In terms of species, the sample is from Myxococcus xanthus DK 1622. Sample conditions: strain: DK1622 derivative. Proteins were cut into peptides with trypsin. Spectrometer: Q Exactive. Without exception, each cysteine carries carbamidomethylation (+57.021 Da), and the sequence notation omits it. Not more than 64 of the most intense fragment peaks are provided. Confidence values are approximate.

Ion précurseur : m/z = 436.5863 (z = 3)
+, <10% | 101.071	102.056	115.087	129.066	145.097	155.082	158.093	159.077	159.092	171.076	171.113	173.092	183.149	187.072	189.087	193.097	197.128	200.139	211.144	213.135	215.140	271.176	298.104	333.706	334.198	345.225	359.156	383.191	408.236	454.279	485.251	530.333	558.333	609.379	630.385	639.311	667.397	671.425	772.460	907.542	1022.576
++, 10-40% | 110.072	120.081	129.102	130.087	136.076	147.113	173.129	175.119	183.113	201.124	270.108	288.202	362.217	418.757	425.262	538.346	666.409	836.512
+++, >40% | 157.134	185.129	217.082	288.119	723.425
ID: LATDALGGAIHLR
Posterior probability: 99%
Alternative assignments: -
Chemical formula: C57H98N18O17; Calculated monoisotopic mass: 1306.7357 Da; Precursor error: +1.0 ppm; Cleavages seen: 11 of 12; Protein: TonB family protein (MXAN_1688, Q1DBN3); Location: 308-320; Taxon: Myxococcus xanthus; Order taken from the database: L1-A2
Annotation: y(1) = 175.119, y(2) = 288.202, y(3) = 425.262, y(3)++ = 213.135, y(4) = 538.346, y(5) = 609.379, y(6) = 666.409, y(6)++ = 333.706, y(7) = 723.425, y(7)++ = 362.217, y(8) = 836.512, y(8)++ = 418.757, y(9) = 907.542, y(9)++ = 454.279, y(10) = 1022.576, b(2) = 185.129, y(1)-NH3 = 158.093, y(2)-NH3 = 271.176, y(3)-NH3 = 408.236, b(4)-H2O = 383.191, a(2) = 157.134, GA-CO internal = 101.071, GA internal = 129.066, AT-CO internal = 145.097, AT-H2O internal = 155.082, DA-CO internal = 159.077, LG internal = 171.113, AT internal = 173.092, DA internal = 187.072, TD-CO internal = 189.087, TD internal = 217.082, ATD-H2O internal = 270.108, ATD internal = 288.119, ATDA internal = 359.156, imm H = 110.072